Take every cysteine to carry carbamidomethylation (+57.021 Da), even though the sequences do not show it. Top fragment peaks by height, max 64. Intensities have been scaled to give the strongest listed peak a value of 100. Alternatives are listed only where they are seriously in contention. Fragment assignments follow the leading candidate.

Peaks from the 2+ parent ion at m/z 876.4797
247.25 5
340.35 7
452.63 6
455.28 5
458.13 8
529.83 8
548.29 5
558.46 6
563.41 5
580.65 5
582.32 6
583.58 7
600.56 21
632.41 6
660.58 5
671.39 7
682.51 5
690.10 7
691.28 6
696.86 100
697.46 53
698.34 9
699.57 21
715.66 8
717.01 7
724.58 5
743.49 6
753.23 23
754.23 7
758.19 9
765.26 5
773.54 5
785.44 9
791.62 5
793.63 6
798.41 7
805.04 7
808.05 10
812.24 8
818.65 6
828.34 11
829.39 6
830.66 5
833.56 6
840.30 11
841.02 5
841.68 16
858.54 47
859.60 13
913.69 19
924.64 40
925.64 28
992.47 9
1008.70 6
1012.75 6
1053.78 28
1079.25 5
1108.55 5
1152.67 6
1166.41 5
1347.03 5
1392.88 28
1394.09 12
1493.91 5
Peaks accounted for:
y5 600.56
y8 +PLN 924.64
y9 +E 1053.78
y12 +PEL 1392.88
y12^2 696.86
b2 +FV 247.25
b6 699.57
b8 +EP 925.64
b10 +LN 1152.67
b6-17 682.51
a5 558.46
Best hit: FVIPELEPLNPENLK (prob. 0.95)
Precursor error: -3.2 ppm; Explained intensity: 37%; Cleavages seen: 6 of 14; From protein: Aminopeptidase (HNR31_000594, A0A7V9Z4D5); Location: 357-371; Taxon: Thermaerobacillus caldiproteolyticus; Observed mass: 1750.945 Da; Stretches of unproven order: F1-V2, P4-L6, L9-N10, P11-K15

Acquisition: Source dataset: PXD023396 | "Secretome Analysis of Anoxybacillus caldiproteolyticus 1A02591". Sample origin: Thermaerobacillus caldiproteolyticus. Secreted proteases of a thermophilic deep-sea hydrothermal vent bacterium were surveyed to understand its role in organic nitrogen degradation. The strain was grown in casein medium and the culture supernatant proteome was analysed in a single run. Sample conditions: strain: 1A02591; material: culture supernatant (secretome); medium: casein medium (0.3% casein, 0.2% yeast extract, artificial seawater, pH 7.5); time: 12 h growth at 55°C; extract: TCA/acetone precipitated proteins, trypsin digest; genome: JAEILW000000000. The proteins were cleaved with trypsin. Spectra were acquired by CID fragmentation; the instrument was LTQ Orbitrap Elite. Expect fragment mass errors of up to 0.5 m/z.